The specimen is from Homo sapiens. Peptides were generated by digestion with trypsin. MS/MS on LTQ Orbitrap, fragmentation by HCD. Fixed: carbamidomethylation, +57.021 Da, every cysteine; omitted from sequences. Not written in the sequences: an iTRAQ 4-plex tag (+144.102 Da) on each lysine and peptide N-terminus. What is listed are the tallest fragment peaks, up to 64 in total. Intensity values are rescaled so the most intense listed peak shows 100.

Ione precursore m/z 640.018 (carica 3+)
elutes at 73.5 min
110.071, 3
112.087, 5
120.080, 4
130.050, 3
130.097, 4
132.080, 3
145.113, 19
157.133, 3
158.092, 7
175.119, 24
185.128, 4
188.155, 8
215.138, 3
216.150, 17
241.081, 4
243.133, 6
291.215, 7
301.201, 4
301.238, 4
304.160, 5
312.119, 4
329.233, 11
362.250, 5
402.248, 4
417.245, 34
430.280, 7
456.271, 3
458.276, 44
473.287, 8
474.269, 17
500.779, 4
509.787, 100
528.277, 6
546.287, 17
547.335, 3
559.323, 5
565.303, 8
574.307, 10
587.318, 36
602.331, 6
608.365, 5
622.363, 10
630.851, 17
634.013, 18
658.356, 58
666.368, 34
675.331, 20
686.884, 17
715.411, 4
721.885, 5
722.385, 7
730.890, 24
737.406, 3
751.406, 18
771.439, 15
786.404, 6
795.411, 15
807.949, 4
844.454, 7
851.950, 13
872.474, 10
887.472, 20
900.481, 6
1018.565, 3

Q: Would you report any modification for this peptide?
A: Negative.

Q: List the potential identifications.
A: ALEEALEAKEELER
P(correct): 99%
Not ruled out: none

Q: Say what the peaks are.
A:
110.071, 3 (n/a)
112.087, 5 (imm. R-NH3)
120.080, 4 (n/a)
130.050, 3 (n/a)
130.097, 4 (n/a)
132.080, 3 (n/a)
145.113, 19 (n/a)
157.133, 3 (int. AL-CO)
158.092, 7 (y1-NH3)
175.119, 24 (y1)
185.128, 4 (int. AL)
188.155, 8 (n/a)
215.138, 3 (int. LE-CO)
216.150, 17 (b1)
241.081, 4 (n/a)
243.133, 6 (int. LE)
291.215, 7 (n/a)
301.201, 4 (n/a)
301.238, 4 (a2)
304.160, 5 (y2)
312.119, 4 (n/a)
329.233, 11 (b2)
362.250, 5 (n/a)
402.248, 4 (int. KE)
417.245, 34 (y3)
430.280, 7 (a3)
456.271, 3 (n/a)
458.276, 44 (b3)
473.287, 8 (int. EAK)
474.269, 17 (y6++)
500.779, 4 (y7-H2O++)
509.787, 100 (y7++)
528.277, 6 (y4-H2O)
546.287, 17 (y4)
547.335, 3 (n/a)
559.323, 5 (a4)
565.303, 8 (y8-H2O++)
574.307, 10 (y8++)
587.318, 36 (b4)
602.331, 6 (int. EAKE)
608.365, 5 (n/a)
622.363, 10 (b9++)
630.851, 17 (y9++)
634.013, 18 (precursor-H2O+++)
658.356, 58 (b5)
666.368, 34 (y10++)
675.331, 20 (y5)
686.884, 17 (b10++)
715.411, 4 (n/a)
721.885, 5 (y11-H2O++)
722.385, 7 (y11-NH3++)
730.890, 24 (y11++)
737.406, 3 (n/a)
751.406, 18 (b11++)
771.439, 15 (b6)
786.404, 6 (y12-H2O++)
795.411, 15 (y12++)
807.949, 4 (b12++)
844.454, 7 (n/a)
851.950, 13 (y13++)
872.474, 10 (b13++)
887.472, 20 (n/a)
900.481, 6 (b7)
1018.565, 3 (y7)

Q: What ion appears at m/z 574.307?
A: The m/z 574.307 peak is y8++, meaning the last 8 residues (EAKEELER), charge 2+.